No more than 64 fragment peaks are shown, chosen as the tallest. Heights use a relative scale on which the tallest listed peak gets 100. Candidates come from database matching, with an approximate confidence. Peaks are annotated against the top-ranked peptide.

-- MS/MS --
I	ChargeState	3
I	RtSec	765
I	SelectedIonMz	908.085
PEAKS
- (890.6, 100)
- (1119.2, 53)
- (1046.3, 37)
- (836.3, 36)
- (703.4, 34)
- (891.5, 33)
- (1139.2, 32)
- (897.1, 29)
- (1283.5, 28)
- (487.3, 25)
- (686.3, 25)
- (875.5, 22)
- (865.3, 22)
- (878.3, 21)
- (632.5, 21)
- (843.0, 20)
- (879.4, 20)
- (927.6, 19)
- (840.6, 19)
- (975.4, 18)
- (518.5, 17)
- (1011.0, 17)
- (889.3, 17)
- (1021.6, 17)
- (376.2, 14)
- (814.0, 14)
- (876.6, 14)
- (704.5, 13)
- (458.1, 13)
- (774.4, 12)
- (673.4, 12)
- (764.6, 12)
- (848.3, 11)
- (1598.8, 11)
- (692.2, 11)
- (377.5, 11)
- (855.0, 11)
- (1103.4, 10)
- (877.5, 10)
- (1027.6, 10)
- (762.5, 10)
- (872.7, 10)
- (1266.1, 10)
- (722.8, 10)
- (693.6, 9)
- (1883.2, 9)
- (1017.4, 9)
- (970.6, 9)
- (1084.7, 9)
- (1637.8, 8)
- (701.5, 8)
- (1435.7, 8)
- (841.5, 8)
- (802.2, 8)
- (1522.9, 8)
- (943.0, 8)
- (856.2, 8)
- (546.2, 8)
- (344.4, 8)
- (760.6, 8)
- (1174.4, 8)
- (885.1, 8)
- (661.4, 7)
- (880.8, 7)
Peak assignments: y1 at 376.2; y3 at 518.5; y4 at 632.5; y5 at 703.4; y6 at 840.6; y7 at 927.6; y12^2 at 701.5; y17^2 at 975.4; b3 at 487.3; b5 at 673.4; b6 at 774.4; b11^2 at 661.4; b12 at 1435.7; b14 at 1637.8; b15^2 at 855.0; b19^2 at 1046.3; b20^2 at 1103.4; a2 at 344.4; y15^2 or b16-H2O^2 at 889.3; y5 iso1 at 704.5; y6 iso1 at 841.5
Suggested sequence: (tmt)-AADGETNGSC(cam)ENSDASSHANAAK(tmt) 99%
Modifications: a TMT 6/10/11-plex tag on the N-terminus, carbamidomethylation on C10 and a TMT 6/10/11-plex tag on K23
Chemical formula: C101[13C]8H174N32[15N]2O45S
Monoisotopic mass: 2721.2302 Da
Cleavages seen: 13 of 22
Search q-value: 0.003
Protein: Histone-lysine N-methyltransferase EHMT1 (EHMT1, Q9H9B1)
Residues: 49-71
Observed mass: 2721.233 Da
Peptide ends: one end was not made by the enzyme
Stretches of unproven order: A1-D3, G4-E5, N7-E11, S13-D14

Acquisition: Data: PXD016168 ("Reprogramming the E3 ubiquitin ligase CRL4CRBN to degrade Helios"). Organism(s): Homo sapiens. Experimental condition: run type: fraction series; strain: Jurkat; material: cells; health: T-cell acute lymphoblastic leukemia cell line; time: 4 hours; tmt channels: vehicle (DMSO) x3, ALV1 1 µM, ALV2 1 µM; fraction: 21. The proteins underwent trypsin digestion. Acquisition: CID on Orbitrap Fusion Lumos. Fragment masses are of low resolution, good to about 0.5 m/z.